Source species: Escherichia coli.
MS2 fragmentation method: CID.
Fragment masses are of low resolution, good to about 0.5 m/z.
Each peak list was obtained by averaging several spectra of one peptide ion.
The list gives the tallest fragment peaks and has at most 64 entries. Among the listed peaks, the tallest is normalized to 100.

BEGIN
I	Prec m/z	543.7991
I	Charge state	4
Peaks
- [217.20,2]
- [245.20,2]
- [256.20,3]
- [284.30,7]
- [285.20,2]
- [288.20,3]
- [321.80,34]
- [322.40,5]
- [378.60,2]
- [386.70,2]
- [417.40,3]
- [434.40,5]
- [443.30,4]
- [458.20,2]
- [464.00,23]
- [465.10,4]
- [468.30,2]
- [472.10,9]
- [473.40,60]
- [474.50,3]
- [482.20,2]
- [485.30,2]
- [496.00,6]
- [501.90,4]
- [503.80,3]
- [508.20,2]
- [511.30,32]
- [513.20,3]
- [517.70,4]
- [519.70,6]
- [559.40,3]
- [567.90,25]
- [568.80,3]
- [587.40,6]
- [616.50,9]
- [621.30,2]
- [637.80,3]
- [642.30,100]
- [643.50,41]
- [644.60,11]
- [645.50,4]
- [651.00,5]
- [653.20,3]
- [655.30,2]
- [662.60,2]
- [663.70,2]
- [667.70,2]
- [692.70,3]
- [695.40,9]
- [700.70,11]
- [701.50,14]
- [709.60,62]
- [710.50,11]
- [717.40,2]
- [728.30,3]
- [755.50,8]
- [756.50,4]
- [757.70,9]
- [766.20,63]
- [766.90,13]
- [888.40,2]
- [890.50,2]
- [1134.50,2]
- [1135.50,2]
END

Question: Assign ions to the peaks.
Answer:
288.20,y2 +LR
417.40,y3 +E
755.50,y6 +LPQ
245.20,b2 +MI
503.80,b9^2
1134.50,b10 +Q
567.90,b10^2
616.50,b11^2 +P
709.60,b12^2 +W
321.80,y5^2 or b6^2
511.30,y12^3 or b5-H2O
642.30,y5 or b6
700.70,b12-H2O^2 or b12-NH3^2
757.70,b13-NH3^2 or y12-NH3^2
766.20,y12^2 or b13^2
756.50,y6 13C

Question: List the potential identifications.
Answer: MIIGNIHNLQPWLPQELR
Chance of being right: 0.99

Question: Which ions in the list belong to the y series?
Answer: y2, y3 and y6.

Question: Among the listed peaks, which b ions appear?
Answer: b2, b9, b10, b11 and b12.

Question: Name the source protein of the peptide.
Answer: Toxin-antitoxin biofilm protein TabA (tabA, P0AF96), residues 1 to 18.

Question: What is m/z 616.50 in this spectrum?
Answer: The peak at m/z 616.50 comes from b11^2, that is, the first 11 residues (MIIGNIHNLQP), charge 2+.